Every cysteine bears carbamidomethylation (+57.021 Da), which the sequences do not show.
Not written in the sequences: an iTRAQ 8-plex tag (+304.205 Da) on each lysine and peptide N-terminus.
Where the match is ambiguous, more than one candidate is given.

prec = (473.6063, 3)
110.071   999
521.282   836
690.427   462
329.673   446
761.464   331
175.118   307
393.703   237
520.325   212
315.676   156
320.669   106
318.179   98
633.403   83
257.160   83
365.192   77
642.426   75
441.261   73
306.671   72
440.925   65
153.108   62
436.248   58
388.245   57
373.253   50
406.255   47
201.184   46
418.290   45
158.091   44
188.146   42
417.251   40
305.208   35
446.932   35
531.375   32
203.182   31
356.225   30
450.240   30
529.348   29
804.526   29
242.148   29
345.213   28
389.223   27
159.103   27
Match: TDHAGIFVVR - very strong
PTMs: only the fixed ones
Chemical formula: C57[13C]7H103N18[15N]O17
Precursor mass error: -1.0 ppm
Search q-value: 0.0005
Observed mass: 1417.797 Da
Order not fixed by the main ion series: none
Fragment annotation: 110.071 imm. H; 158.091 y1-NH3; 175.118 y1; 242.148 AGI internal; 257.160 y2-NH3; 305.208 cleaved tag; 318.179 GIF internal; 320.669 b3-H2O^2+; 329.673 b3^2+; 356.225 y3-NH3; 365.192 b4^2+; 373.253 y3; 393.703 b5^2+; 406.255 b1; 450.240 b6^2+; 520.325 y4; 521.282 b2; 633.403 y5; 690.427 y6; 761.464 y7

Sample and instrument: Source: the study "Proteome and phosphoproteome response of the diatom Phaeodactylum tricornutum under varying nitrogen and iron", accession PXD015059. Sampled organism(s): Phaeodactylum tricornutum. Recorded for this sample: material: cells. Digestion protease: trypsin. Spectra were acquired on LTQ Orbitrap Velos.